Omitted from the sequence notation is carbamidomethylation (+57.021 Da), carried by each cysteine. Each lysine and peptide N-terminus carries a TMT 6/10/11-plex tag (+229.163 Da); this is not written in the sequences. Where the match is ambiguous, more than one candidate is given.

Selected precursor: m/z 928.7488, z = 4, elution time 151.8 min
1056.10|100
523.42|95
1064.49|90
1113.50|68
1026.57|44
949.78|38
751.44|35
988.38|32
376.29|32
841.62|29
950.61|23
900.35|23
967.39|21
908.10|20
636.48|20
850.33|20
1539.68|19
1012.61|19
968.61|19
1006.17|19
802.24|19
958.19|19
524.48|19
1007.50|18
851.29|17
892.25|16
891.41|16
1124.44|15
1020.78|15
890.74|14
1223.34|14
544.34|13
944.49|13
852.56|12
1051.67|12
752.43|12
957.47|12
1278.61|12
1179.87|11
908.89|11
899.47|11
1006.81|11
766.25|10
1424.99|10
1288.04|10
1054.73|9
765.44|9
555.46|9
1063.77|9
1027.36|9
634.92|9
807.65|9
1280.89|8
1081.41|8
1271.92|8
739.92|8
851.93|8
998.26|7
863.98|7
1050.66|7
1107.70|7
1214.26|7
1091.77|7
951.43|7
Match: LLVDDNLQQDDNSVVLVHPNTM(ox)AALDLFK
Confidence: 99%
Mods: oxidation on M22 | Molecular formula: C158[13C]8H269N39[15N]2O52S | Theoretical neutral mass: 3710.9595 Da | Mass error: +1.8 ppm | Explained intensity: 33% | Protein's organism: Paratrimastix pyriformis | Observed mass: 3710.966 Da | Stretches of unproven order: L1-V3, D4-N6, Q8-D11, H18-A24
Peak annotations: y2 (523.42), b15(2+) (949.78), y4 (751.44), y1 (376.29), y14(2+) (908.10), y3 (636.48), b7 (1012.61), b16(2+) (1006.17), y12(2+) (802.24), y2 iso1 (524.48), y16(2+) (1007.50), y4 iso1 (752.43), y15(2+) (957.47), b6 (899.47), b24(2+) (1424.99), b3 (555.46), y13(2+) (851.93), y16-H2O(2+) (998.26), y17(2+) (1050.66), y18(2+) (1107.70)

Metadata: Sampled organism(s): Paratrimastix pyriformis. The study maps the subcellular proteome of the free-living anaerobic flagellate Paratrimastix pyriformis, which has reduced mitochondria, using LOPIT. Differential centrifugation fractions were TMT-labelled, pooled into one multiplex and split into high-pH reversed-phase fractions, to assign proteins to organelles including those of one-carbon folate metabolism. The digestion used trypsin. These are CID spectra acquired on Orbitrap Fusion. Fragment masses are of low resolution, good to about 0.5 m/z.